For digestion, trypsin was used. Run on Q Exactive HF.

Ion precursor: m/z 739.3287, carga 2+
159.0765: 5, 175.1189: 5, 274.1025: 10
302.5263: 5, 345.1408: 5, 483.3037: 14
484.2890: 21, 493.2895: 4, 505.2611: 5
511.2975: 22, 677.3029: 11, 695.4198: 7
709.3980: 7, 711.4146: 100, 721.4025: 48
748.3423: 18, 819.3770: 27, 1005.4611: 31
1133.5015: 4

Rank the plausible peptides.
TGDAQWAAGDQMAR [secure]

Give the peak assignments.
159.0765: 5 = b2, 175.1189: 5 = y1, 274.1025: 10 = b3
302.5263: 5 = unknown, 345.1408: 5 = b4, 483.3037: 14 = unknown
484.2890: 21 = unknown, 493.2895: 4 = unknown, 505.2611: 5 = y4
511.2975: 22 = unknown, 677.3029: 11 = y6, 695.4198: 7 = unknown
709.3980: 7 = unknown, 711.4146: 100 = unknown, 721.4025: 48 = unknown
748.3423: 18 = y7, 819.3770: 27 = y8, 1005.4611: 31 = y9
1133.5015: 4 = unknown

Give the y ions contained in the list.
y1, y4, y6, y7, y8 and y9.